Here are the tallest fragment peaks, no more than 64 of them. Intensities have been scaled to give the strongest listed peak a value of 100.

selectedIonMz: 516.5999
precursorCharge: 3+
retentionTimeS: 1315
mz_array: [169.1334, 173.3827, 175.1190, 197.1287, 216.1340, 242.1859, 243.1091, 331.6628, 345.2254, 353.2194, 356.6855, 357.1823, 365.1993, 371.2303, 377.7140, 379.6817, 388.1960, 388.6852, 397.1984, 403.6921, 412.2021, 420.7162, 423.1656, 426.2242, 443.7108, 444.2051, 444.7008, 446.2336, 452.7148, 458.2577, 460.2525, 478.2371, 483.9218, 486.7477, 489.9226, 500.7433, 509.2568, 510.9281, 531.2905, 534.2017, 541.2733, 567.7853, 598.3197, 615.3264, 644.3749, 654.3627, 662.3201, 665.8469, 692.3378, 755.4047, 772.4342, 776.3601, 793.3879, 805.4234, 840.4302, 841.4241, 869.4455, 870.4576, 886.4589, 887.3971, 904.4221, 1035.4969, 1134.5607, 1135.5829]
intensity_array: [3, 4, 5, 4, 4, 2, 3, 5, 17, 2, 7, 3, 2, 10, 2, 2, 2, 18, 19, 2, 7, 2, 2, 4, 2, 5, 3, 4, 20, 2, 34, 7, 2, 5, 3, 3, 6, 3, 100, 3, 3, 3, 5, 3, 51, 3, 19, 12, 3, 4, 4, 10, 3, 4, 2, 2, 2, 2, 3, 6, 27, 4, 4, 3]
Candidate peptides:
1. KLESGM[Oxidation]NQLADAVR, 99%
Modifications: oxidation on M6; Precursor mass error: +0.3 ppm; Cleavages seen: 10 of 13; Precursor neutral mass: 1546.778 Da
Annotation: 175.1190 y1 | 242.1859 b2 | 243.1091 NQ internal | 331.6628 b6^2 | 345.2254 y3 | 353.2194 b3-18 | 371.2303 b3 | 377.7140 y7-18^2 | 379.6817 b7-18^2 | 388.6852 b7^2 | 443.7108 b8-18^2 | 444.2051 b8-17^2 | 452.7148 b8^2 | 458.2577 b4 | 460.2525 y4 | 500.7433 b9-17^2 | 509.2568 b9^2 | 510.9281 parent-17^3 | 531.2905 y5 | 598.3197 b6-64 | 644.3749 y6 | 662.3201 b6 | 755.4047 y7-17 | 772.4342 y7 | 776.3601 b7 | 869.4455 y8-17 | 887.3971 b8-17 | 904.4221 b8

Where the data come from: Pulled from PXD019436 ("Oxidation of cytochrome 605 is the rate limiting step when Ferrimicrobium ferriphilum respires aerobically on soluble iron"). Sample from Ferrimicrobium acidiphilum DSM 19497. Recorded for this sample: strain: DSM 19497; material: cells. Proteins were cut into peptides with trypsin. Instrument: Orbitrap Fusion (fragmentation by HCD).